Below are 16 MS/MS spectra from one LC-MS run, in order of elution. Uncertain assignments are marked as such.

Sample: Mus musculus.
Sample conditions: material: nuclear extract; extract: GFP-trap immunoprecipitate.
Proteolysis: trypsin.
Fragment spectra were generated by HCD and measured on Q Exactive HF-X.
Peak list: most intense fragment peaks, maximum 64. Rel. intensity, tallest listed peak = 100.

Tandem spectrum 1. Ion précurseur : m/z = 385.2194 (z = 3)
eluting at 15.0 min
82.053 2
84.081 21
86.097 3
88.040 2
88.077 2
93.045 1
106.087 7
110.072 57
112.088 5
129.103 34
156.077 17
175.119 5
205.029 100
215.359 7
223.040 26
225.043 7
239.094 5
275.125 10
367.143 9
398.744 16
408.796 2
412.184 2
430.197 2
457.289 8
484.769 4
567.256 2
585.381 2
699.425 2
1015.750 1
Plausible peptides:
1) GKGDPNKPRGK (prob. 0.90)
Mods: none
Mass error: +0.0 ppm
Residues the ladder does not order: G1-K2, G3-D4, P8-K11
Peak annotations: 129.103 -> y1-H2O, 84.081 -> K-NH3 immonium, 398.744 -> y7 2+, 457.289 -> y4, 112.088 -> R-NH3 immonium, 484.769 -> y9 2+, 699.425 -> y6, 585.381 -> y5, 88.040 -> D immonium

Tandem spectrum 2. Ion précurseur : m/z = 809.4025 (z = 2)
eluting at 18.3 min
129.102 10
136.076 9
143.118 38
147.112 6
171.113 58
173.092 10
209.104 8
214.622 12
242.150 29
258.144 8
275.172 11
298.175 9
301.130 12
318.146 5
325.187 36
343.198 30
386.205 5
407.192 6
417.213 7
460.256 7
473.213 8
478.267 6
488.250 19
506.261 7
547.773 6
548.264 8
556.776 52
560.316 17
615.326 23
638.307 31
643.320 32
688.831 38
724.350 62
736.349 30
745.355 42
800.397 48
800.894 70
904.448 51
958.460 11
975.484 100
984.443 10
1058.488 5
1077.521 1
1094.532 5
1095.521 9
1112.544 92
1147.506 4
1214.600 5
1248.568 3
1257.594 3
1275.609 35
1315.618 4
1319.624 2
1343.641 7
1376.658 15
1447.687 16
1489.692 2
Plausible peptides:
1) AVATYHANTEREQK (prob. 0.99)
Mods: none
Mass error: -0.1 ppm
Residues the ladder does not order: A1-V2, N8-E10
Peak annotations: 975.484 -> y8, 1112.544 -> y9, 800.894 -> prec-NH3 2+, 724.350 -> y12 2+, 171.113 -> b2, 556.776 -> y9 2+, 904.448 -> y7, 800.397 -> prec-H2O 2+, 688.831 -> y11 2+, 143.118 -> a2, 325.187 -> b4-H2O, 1275.609 -> y10, 643.320 -> b6, 638.307 -> y10 2+, 736.349 -> b13 2+, 343.198 -> b4, 242.150 -> b3, 615.326 -> a6, 488.250 -> y8 2+, 560.316 -> y4, 1447.687 -> y12, 1376.658 -> y11, 301.130 -> int YH, 958.460 -> y8-NH3, 275.172 -> y2, 173.092 -> int AT, 129.102 -> y1-H2O, 136.076 -> Y immonium, 1095.521 -> y9-NH3, 209.104 -> int HA, 548.264 -> y9-NH3 2+, 258.144 -> y2-NH3, 473.213 -> int ATYH, 1343.641 -> b12, 506.261 -> b5, 147.112 -> y1, 478.267 -> a5, 547.773 -> y9-H2O 2+, 1214.600 -> b11, 386.205 -> y3-H2O, 1058.488 -> b10, 1094.532 -> y9-H2O, 1257.594 -> y10-H2O

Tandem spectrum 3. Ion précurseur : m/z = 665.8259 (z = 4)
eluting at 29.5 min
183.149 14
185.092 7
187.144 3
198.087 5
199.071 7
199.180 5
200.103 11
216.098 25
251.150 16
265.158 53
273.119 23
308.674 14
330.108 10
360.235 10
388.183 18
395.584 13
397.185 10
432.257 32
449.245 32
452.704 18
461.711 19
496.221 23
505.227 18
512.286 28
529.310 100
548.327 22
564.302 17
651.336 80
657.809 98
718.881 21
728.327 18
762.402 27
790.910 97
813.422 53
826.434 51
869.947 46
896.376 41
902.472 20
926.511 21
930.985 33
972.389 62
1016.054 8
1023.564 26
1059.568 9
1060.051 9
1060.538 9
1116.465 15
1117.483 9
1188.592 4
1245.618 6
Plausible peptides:
1) EHRQQNESAGSEAQEVIPRPAGNR (prob. 0.90)
Mods: none
Mass error: -2.5 ppm
Residues the ladder does not order: E1-N6, E12-R24
Peak annotations: 790.910 -> y15 2+, 826.434 -> y16 2+, 869.947 -> y17 2+, 762.402 -> y14 2+, 216.098 -> int SAG, 496.221 -> b8-H2O 2+, 718.881 -> y13 2+, 461.711 -> b7 2+, 505.227 -> b8 2+, 388.183 -> b6-H2O 2+, 452.704 -> b7-H2O 2+, 397.185 -> b6 2+, 198.087 -> int SAG-H2O, 1188.592 -> y22-H2O 2+
Likely co-fragmented peptide: HLSSTSDDEPLSSVNHAAK (3+, m/z 665.65): 251.150 -> b2, 728.327 -> b7, 813.422 -> y8, 926.511 -> y9, 972.389 -> b9, 1023.564 -> y10

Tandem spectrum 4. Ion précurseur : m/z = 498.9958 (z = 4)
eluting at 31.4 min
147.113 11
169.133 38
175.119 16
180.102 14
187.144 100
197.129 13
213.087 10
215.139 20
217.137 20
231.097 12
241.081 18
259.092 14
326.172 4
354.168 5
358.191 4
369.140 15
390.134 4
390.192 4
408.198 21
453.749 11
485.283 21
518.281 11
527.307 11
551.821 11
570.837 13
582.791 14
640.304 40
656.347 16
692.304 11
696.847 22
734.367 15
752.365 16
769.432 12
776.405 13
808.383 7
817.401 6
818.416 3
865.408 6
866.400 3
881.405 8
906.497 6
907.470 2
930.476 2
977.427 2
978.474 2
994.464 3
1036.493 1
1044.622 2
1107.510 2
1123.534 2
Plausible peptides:
1) TIEEQLDEEHLESHRK (prob. 0.99)
Mods: none
Mass error: -0.4 ppm
Residues the ladder does not order: T1-I2, E3-Q5, S13-R15
Peak annotations: 187.144 -> a2, 640.304 -> y10 2+, 696.847 -> y11 2+, 215.139 -> b2, 241.081 -> int EE-H2O, 752.365 -> y12-NH3 2+, 656.347 -> y5, 582.791 -> y9 2+, 259.092 -> int EE, 197.129 -> b2-H2O, 231.097 -> int EE-CO, 769.432 -> y6, 147.113 -> y1, 527.307 -> y4, 453.749 -> y7 2+, 881.405 -> y14-NH3 2+, 906.497 -> y7, 326.172 -> b3-H2O

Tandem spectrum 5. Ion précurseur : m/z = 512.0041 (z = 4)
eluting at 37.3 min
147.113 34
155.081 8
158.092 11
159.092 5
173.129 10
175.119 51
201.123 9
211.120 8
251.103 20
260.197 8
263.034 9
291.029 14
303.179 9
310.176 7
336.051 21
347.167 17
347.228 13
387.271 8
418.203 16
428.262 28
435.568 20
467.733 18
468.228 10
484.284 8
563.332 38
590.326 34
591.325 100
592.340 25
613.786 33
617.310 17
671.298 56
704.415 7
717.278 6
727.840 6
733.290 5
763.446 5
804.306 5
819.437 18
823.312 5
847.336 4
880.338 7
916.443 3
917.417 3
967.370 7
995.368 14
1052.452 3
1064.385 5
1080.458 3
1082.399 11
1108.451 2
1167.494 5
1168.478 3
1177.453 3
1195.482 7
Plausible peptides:
1) ARVTYIDYEGRSDGDSIK (prob. 0.90)
Mods: none
Mass error: +0.6 ppm
Residues the ladder does not order: A1-T4, Y8-E9, G10-D15
Peak annotations: 591.325 -> b5, 671.298 -> y12 2+, 563.332 -> a5, 147.113 -> y1, 613.786 -> y11 2+, 428.262 -> b4, 819.437 -> b7, 467.733 -> y9 2+, 347.228 -> y3, 173.129 -> int VT-CO, 201.123 -> int VT, 260.197 -> y2, 211.120 -> b2-NH3, 704.415 -> b6, 727.840 -> y13 2+, 916.443 -> y9-H2O

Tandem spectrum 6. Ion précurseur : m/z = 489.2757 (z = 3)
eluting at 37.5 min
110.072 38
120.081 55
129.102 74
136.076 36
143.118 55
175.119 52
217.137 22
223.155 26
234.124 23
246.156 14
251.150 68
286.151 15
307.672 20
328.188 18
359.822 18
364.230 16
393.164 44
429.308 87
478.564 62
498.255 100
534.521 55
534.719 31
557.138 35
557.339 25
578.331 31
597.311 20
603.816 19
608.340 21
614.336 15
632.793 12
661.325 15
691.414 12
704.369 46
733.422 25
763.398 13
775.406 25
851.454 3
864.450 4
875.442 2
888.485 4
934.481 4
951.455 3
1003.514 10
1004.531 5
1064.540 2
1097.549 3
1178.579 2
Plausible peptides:
1) LHLVDLAGSERQK (prob. 0.99)
Mods: none
Mass error: +0.3 ppm
Residues the ladder does not order: L1-H2, G8-K13
Peak annotations: 129.102 -> y1-H2O, 251.150 -> b2, 704.369 -> y6, 110.072 -> H immonium, 578.331 -> b5, 223.155 -> a2, 775.406 -> y7, 608.340 -> y11 2+, 328.188 -> int LVD, 364.230 -> b3, 691.414 -> b6, 1003.514 -> y9, 888.485 -> y8

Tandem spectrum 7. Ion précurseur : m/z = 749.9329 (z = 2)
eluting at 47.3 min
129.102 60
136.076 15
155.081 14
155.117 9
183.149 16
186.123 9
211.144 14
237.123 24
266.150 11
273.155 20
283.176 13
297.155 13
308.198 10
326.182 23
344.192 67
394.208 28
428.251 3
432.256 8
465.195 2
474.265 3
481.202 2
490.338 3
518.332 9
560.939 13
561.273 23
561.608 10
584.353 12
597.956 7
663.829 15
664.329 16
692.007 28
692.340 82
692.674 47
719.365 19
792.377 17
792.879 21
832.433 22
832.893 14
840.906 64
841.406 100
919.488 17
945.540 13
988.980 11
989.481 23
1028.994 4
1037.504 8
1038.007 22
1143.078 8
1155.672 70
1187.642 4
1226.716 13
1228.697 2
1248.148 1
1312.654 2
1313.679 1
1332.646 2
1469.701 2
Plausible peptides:
1) SGKAPILIATDVASR (prob. 0.90)
Mods: none
Mass error: -0.2 ppm
Residues the ladder does not order: S1-K3, P5-I6, A9-D11, V12-R15
Peak annotations: 1155.672 -> y11, 344.192 -> b4, 326.182 -> b4-H2O, 273.155 -> b3, 719.365 -> y7, 945.540 -> y9, 1226.716 -> y12, 432.256 -> y4

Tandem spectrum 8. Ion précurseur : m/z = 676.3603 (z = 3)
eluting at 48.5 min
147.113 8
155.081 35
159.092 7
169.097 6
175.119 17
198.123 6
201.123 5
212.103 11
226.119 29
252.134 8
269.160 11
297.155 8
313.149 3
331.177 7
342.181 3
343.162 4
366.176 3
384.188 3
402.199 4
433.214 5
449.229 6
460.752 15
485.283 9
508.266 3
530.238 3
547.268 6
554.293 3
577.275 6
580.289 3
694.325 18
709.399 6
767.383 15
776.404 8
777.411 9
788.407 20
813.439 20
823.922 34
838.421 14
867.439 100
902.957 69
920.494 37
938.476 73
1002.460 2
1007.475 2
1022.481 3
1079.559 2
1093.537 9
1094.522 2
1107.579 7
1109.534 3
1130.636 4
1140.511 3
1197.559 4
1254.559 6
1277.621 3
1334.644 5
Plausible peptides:
1) SKDAPPFGPPIPNGTTFRK (prob. 0.90)
Mods: none
Mass error: -2.2 ppm
Residues the ladder does not order: S1-A4, P5-P9, P10-I11, P12-N13, G14-R18
Peak annotations: 920.494 -> y8, 813.439 -> y15 2+, 460.752 -> y8 2+, 147.113 -> y1, 1107.579 -> b11, 709.399 -> y6, 198.123 -> b2-H2O, 449.229 -> b9 2+, 402.199 -> b4, 1130.636 -> y10, 313.149 -> b3-H2O, 384.188 -> b4-H2O, 554.293 -> b11 2+

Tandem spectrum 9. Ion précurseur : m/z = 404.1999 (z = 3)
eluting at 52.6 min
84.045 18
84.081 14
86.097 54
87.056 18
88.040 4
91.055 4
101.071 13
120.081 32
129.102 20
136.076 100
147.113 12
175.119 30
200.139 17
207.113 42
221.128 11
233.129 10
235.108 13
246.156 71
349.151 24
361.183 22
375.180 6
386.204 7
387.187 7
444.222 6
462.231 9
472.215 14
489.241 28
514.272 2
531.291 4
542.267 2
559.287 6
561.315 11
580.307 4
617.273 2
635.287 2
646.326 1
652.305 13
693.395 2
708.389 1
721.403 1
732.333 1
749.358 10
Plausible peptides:
1) SFNLPYQDAR (prob. 0.99)
Mods: none
Mass error: +0.0 ppm
Residues the ladder does not order: S1-F2
Peak annotations: 136.076 -> Y immonium, 246.156 -> y2, 86.097 -> L/I immonium, 207.113 -> a2, 120.081 -> F immonium, 175.119 -> y1, 489.241 -> y4, 349.151 -> b3, 361.183 -> y3, 84.045 -> Q-NH3 immonium, 87.056 -> N immonium, 472.215 -> y4-NH3, 235.108 -> b2, 101.071 -> Q immonium, 652.305 -> y5, 749.358 -> y6, 462.231 -> b4, 375.180 -> y6 2+, 444.222 -> b4-H2O, 559.287 -> b5, 531.291 -> a5, 88.040 -> D immonium, 732.333 -> y6-NH3

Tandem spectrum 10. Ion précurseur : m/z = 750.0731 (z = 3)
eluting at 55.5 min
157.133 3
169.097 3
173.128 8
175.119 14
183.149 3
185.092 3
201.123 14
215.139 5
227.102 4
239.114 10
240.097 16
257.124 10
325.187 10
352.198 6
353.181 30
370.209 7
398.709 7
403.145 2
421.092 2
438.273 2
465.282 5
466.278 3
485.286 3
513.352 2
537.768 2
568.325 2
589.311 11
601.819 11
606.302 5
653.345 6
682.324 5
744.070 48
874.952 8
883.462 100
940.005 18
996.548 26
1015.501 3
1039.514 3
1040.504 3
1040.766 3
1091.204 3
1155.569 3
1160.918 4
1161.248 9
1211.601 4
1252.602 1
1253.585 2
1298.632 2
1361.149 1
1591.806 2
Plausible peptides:
1) QQLLPELVRNGDEENPLKR (prob. 0.90)
Mods: none
Mass error: +0.1 ppm
Residues the ladder does not order: P5-N15, P16-K18
Peak annotations: 883.462 -> y15 2+, 744.070 -> prec-H2O 3+, 353.181 -> b3-NH3, 996.548 -> y17 2+, 940.005 -> y16 2+, 240.097 -> b2-NH3, 175.119 -> y1, 325.187 -> int NPL, 239.114 -> b2-H2O, 257.124 -> b2, 874.952 -> y15-NH3 2+, 370.209 -> b3, 352.198 -> b3-H2O, 465.282 -> b4-H2O, 227.102 -> int PE, 1039.514 -> y9-H2O, 1040.504 -> y9-NH3, 513.352 -> y4

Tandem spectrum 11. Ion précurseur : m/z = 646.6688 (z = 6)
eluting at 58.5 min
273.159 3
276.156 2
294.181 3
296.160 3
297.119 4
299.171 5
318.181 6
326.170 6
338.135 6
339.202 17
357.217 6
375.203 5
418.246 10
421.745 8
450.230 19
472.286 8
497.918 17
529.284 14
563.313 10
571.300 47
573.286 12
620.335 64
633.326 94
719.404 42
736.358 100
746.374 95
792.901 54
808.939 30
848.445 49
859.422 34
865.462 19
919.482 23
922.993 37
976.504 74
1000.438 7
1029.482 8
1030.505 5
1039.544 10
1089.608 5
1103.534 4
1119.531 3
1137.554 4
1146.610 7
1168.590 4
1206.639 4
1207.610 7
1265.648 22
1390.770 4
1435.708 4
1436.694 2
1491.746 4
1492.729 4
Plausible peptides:
1) ALPKPVEKVPVCEPEVELAEPEPEPELEHVREEK (prob. 0.90)
Mods: none
Mass error: -0.5 ppm
Residues the ladder does not order: A1-E13, P14-E15, V16-E17, L18-E20, P21-E22, P23-E24, L27-E32, E33-K34
Peak annotations: 746.374 -> y12 2+, 633.326 -> y10 2+, 922.993 -> b17 2+, 859.422 -> y14 2+, 808.939 -> b15 2+, 1265.648 -> y10, 497.918 -> y12 3+, 573.286 -> y14 3+, 1039.544 -> y8, 326.170 -> int PVE, 1491.746 -> y12, 1168.590 -> y9, 1390.770 -> b13, 276.156 -> y2
Likely co-fragmented peptide: FGLGAEVGISTSR (2+, m/z 647.34): 318.181 -> b3, 375.203 -> b4, 450.230 -> y4, 563.313 -> y5, 620.335 -> y6, 719.404 -> y7, 848.445 -> y8, 919.482 -> y9, 976.504 -> y10, 1146.610 -> y12

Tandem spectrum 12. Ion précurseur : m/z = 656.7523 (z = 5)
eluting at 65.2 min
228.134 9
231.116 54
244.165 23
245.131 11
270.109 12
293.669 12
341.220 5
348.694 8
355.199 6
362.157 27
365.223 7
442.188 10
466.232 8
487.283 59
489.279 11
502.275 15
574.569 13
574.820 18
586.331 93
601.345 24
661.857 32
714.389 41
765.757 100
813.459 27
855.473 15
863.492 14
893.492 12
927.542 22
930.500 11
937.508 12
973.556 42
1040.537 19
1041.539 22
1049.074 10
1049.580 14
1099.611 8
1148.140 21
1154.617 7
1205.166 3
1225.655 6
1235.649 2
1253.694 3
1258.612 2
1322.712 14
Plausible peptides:
1) MVMIQDGPLPTGADKPLRITGDPFKVQQAR (prob. 0.90)
Mods: none
Mass error: -0.5 ppm
Residues the ladder does not order: M1-V2, I4-L9, G12-D14, P16-D22, P23-F24, Q27-R30
Peak annotations: 765.757 -> y21 3+, 487.283 -> y8 2+, 231.116 -> b2, 973.556 -> y8, 362.157 -> b3, 601.345 -> y5, 927.542 -> y16 2+, 1148.140 -> y21 2+, 502.275 -> y4, 1049.580 -> y19 2+ M+1, 863.492 -> y15 2+, 270.109 -> int DGP, 245.131 -> int MI, 1049.074 -> y19 2+, 228.134 -> int VQ, 1099.611 -> y20 2+, 365.223 -> y6 2+

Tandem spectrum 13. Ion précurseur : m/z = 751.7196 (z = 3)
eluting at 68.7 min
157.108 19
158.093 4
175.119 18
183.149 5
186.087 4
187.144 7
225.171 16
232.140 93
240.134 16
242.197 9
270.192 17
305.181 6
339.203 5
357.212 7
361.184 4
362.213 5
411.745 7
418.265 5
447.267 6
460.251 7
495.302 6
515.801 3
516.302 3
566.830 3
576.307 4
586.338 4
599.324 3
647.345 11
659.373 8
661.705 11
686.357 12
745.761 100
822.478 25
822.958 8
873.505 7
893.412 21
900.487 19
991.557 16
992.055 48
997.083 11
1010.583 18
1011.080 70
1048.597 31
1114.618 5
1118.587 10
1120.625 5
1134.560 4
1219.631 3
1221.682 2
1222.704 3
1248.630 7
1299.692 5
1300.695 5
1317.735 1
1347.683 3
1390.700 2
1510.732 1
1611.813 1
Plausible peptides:
1) EKVGEVTYVELLMDAEGKSR (prob. 0.90)
Mods: none
Mass error: +0.5 ppm
Residues the ladder does not order: E1-V3, G4-V6, M13-D14, G17-S19
Peak annotations: 893.412 -> y8, 157.108 -> y1-H2O, 175.119 -> y1, 240.134 -> b2-H2O, 647.345 -> y6, 357.212 -> b3, 1248.630 -> y11, 447.267 -> y4, 339.203 -> b3-H2O, 576.307 -> y5, 1134.560 -> b10, 158.093 -> y1-NH3, 1347.683 -> y12, 1510.732 -> y13, 1611.813 -> y14

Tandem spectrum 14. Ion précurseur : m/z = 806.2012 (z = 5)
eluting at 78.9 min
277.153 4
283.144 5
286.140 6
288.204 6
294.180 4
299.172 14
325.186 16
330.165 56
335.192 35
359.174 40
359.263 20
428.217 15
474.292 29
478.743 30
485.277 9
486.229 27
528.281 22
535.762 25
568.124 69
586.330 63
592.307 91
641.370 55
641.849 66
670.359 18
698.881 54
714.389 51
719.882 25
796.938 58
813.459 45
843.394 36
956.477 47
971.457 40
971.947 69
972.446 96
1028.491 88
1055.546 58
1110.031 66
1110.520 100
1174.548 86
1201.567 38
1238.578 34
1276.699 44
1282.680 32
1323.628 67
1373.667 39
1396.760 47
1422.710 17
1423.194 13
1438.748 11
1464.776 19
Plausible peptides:
1) VLEDSRQQVQVVGLQEYLVTCADDVIKM(+15.99)INMGSACR (prob. 0.55)
2) VLEDSRQQVQVVGLQEYLVTCADDVIKMINM(+15.99)GSACR (prob. 0.35)
These differ only in where the modification sits.
Peak annotations (best match): 972.446 -> y18 2+ M+1, 592.307 -> b10 2+, 1028.491 -> y19 2+, 1174.548 -> y21 2+, 971.947 -> y18 2+, 1323.628 -> y24 2+, 1110.031 -> y20 2+, 641.849 -> b11 2+, 1055.546 -> b9, 956.477 -> b8, 359.174 -> int INM, 1238.578 -> y22 2+, 1282.680 -> b11, 478.743 -> b8 2+, 719.882 -> b13 2+, 528.281 -> b9 2+, 1422.710 -> y26 2+, 428.217 -> int GLQE, 299.172 -> int GLQ, 1438.748 -> b13, 277.153 -> int YL

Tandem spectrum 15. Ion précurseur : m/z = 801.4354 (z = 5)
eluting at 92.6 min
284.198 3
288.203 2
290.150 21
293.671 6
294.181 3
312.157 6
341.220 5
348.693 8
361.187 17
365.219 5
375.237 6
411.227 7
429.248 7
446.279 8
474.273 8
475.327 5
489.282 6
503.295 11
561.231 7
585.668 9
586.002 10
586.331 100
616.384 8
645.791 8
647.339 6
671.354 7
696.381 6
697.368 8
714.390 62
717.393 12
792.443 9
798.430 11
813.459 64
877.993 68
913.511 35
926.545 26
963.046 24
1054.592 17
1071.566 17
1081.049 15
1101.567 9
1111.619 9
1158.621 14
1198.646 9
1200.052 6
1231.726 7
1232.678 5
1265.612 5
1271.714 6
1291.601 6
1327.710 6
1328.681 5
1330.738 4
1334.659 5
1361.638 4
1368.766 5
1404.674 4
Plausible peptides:
1) AAFALGGLGSGFASTKEELSALVAPAFAHTSQVLIDKSLK (prob. 0.90)
Mods: none
Mass error: -1.5 ppm
Residues the ladder does not order: A1-F3, G6-E17, E18-L22, P25-H29, T30-D36, K37-K40
Peak annotations: 877.993 -> y16 2+, 813.459 -> y23 3+, 913.511 -> y17 2+, 963.046 -> y18 2+, 290.150 -> b3, 361.187 -> b4, 586.002 -> y16 3+ M+1, 585.668 -> y16 3+, 474.273 -> b5, 446.279 -> a5, 1231.726 -> y11, 341.220 -> int QVL, 475.327 -> y4, 284.198 -> int ALV

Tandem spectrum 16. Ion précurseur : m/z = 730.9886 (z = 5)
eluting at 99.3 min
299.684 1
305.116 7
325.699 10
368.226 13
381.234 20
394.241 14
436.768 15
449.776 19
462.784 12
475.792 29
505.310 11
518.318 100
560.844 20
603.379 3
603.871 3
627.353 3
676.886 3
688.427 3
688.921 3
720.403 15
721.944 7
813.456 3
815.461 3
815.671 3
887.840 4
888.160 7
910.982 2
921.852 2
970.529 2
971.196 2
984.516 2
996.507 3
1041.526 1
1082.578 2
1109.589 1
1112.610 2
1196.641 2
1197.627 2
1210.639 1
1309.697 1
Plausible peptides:
1) TGTAYTFFTPNNIKQVSDLISVLREANQAINPK (prob. 0.60)
Peak annotations: 720.403 -> y13 2+, 887.840 -> y24 3+, 627.353 -> y11 2+, 676.886 -> y12 2+, 970.529 -> y26 3+, 984.516 -> y9, 1041.526 -> b19-NH3 2+